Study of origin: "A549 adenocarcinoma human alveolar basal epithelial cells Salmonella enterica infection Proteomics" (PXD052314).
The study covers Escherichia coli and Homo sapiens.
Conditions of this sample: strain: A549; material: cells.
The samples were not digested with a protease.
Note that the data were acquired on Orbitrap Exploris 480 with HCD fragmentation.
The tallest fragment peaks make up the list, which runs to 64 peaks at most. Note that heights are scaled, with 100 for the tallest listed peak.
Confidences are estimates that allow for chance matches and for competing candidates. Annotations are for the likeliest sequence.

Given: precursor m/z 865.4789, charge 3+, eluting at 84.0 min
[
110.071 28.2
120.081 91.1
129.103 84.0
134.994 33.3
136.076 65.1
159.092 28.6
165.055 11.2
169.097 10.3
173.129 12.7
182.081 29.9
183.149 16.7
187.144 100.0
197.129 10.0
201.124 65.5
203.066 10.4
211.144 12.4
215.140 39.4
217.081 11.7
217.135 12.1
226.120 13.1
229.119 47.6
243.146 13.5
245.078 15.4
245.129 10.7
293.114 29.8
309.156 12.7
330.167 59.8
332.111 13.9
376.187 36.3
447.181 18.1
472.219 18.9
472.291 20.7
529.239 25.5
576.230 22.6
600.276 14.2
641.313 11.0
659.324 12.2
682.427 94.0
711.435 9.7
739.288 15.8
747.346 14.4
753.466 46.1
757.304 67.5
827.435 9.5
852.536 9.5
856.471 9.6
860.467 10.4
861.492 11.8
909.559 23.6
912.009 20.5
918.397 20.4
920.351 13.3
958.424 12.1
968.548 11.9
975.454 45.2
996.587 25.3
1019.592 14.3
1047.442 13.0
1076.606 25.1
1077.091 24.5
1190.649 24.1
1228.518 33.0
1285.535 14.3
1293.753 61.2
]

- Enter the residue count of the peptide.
  Number of residues: 24.

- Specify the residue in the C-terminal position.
  That is leucine or isoleucine (L/I).

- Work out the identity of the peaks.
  {"472.29": "y4", "682.43": "y6", "753.47": "y7", "852.54": "y8", "909.56": "y9", "996.59": "y10", "1293.75": "y13", "711.44": "y14++", "861.49": "y16++", "912.01": "y17++", "968.55": "y18++", "1076.61": "y20++", "1190.65": "y22++", "215.14": "b2", "330.17": "b3", "659.32": "b6", "201.12": "y2-H2O", "197.13": "b2-H2O", "641.31": "b6-H2O", "187.14": "a2", "169.10": "internal AP", "183.15": "internal PL-CO", "211.14": "internal PL", "217.08": "internal DT", "243.15": "internal NK", "159.09": "immonium W"}

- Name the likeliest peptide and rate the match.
  TLDIDTLTWNKPSLSGVAPLPRSL 99%
Looks chimeric with: DIFAGPPNYPFSDEY (2+, m/z 866.38): y1 182.08, b2 229.12, b3 376.19, y6 757.30, b9 975.45, y10 1228.52, y11 1285.54